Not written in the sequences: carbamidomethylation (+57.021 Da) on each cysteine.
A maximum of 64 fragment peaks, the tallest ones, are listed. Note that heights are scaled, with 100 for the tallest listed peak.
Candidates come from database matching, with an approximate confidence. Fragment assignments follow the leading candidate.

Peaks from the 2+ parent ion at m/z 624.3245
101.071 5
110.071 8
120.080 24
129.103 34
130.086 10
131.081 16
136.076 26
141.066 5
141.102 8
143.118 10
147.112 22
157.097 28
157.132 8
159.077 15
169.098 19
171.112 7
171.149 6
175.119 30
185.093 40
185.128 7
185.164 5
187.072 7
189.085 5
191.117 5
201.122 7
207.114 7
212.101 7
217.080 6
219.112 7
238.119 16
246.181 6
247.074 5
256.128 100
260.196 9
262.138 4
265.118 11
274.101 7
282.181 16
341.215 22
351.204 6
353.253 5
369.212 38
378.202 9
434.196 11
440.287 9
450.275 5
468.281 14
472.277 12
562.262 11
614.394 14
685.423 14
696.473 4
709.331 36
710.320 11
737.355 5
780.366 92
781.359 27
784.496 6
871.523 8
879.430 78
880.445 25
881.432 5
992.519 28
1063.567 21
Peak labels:
imm Q: 101.071
imm F: 120.080
int PA-CO: 141.102
int VA-CO: 143.118
a2: 157.097
int AL-CO: 157.132
int PA: 169.098
int VA: 171.112
y1: 175.119
b2: 185.093
int AL: 185.128
int AF-CO: 191.117
int AF: 219.112
b3-H2O: 238.119
b3: 256.128
int PAL: 282.181
b4-H2O: 351.204
b4: 369.212
y4: 434.196
a5: 440.287
b5-H2O: 450.275
b5: 468.281
y5: 562.262
y6: 709.331
y7: 780.366
y8: 879.430
y9: 992.519
y10: 1063.567
Ranked matches: {"SPALVAFQSGDR": 0.99}
Modified residues: none
Formula: C54H86N16O18
Intensity explained: 63%
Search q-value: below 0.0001
Observed mass: 1246.634 Da
Stretches of unproven order: S1-P2, S9-D11

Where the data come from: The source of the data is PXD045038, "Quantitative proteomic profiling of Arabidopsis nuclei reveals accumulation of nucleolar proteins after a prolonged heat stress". organism=Arabidopsis thaliana. The proteins underwent trypsin digestion. These spectra were measured on Q Exactive Plus.